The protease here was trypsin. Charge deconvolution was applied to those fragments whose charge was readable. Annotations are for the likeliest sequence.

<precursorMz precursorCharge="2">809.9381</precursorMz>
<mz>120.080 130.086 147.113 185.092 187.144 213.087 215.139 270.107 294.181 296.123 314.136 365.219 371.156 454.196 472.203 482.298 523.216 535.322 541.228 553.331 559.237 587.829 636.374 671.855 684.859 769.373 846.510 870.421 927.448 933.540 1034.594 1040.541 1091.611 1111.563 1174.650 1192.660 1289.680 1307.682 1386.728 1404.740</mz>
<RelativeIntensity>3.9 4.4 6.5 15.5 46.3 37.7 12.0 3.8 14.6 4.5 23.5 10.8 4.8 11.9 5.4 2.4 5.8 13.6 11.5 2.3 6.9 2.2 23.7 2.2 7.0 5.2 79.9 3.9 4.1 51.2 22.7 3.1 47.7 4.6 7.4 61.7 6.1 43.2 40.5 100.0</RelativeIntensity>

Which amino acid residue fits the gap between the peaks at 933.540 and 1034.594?
Observed 101.054, residue mass 101.048, matched to threonine (T).

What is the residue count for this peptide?
A total of 16 residues.

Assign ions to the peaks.
120.08 [F immonium], 130.09 [y1-NH3], 147.11 [y1], 185.09 [int(SP)], 187.14 [a2], 213.09 [int(PD)], 215.14 [b2], 294.18 [y2], 296.12 [int(PDT-H2O)], 314.14 [int(PDT)], 365.22 [y3], 371.16 [int(PDTG)], 472.20 [int(PDTGT)], 482.30 [int(PITGL)], 535.32 [y5], 553.33 [int(PITGLA)], 559.24 [int(PDTGTS)], 587.83 [y12-H2O²⁺], 636.37 [y6], 846.51 [y8], 870.42 [b9], 933.54 [y9], 1034.59 [y10], 1091.61 [y11], 1174.65 [y12-H2O], 1192.66 [y12], 1289.68 [y13-H2O], 1307.68 [y13], 1386.73 [y14-H2O], 1404.74 [y14]

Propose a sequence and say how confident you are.
1. TLPDTGTSPITGLAFK, almost certain, 99%